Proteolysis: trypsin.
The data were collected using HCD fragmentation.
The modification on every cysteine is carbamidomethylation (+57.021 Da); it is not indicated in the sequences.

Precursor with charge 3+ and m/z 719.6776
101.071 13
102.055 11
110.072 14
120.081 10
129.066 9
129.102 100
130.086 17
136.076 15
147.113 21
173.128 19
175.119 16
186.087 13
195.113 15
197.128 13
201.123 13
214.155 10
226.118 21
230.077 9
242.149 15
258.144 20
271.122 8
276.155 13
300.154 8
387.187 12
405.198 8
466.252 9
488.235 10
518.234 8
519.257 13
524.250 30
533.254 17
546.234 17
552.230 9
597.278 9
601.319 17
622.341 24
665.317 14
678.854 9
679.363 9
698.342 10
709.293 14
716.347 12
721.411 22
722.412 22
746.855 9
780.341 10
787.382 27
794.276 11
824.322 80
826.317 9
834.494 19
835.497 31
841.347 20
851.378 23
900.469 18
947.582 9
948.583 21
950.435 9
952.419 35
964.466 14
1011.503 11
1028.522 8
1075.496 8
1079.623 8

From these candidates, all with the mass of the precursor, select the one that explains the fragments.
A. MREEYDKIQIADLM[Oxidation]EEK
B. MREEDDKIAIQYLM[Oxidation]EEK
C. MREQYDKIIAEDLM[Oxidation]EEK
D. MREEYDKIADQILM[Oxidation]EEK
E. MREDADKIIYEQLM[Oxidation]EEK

Chosen: A (MREEYDKIQIADLM[Oxidation]EEK). For the b and y ions, the match counts are 15 for A, 7 for B, 7 for C, 11 for D and 6 for E.

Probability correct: 99%
Fragment assignments: 101.071 is Imm-Q | 102.055 is Imm-E | 129.102 is y1-H2O | 130.086 is y1-NH3 | 136.076 is Imm-Y | 147.113 is y1 | 258.144 is y2-H2O | 271.122 is b2-NH3 | 276.155 is y2 | 300.154 is internal-IAD | 387.187 is y3-H2O | 405.198 is y3 | 488.235 is y4-CH4SO | 524.250 is b8-H2O²⁺ | 533.254 is b8²⁺ | 546.234 is b4 | 552.230 is y4 | 597.278 is b9²⁺ | 601.319 is y5-CH4SO | 665.317 is y5 | 698.342 is precursor-CH4SO³⁺ | 709.293 is b5 | 716.347 is y12-NH3²⁺ | 746.855 is b12²⁺ | 780.341 is y6 | 787.382 is y7-CH4SO | 824.322 is b6 | 851.378 is y7 | 900.469 is y8-CH4SO | 952.419 is b7 | 964.466 is y8 | 1028.522 is y9-CH4SO | 1075.496 is y9-NH3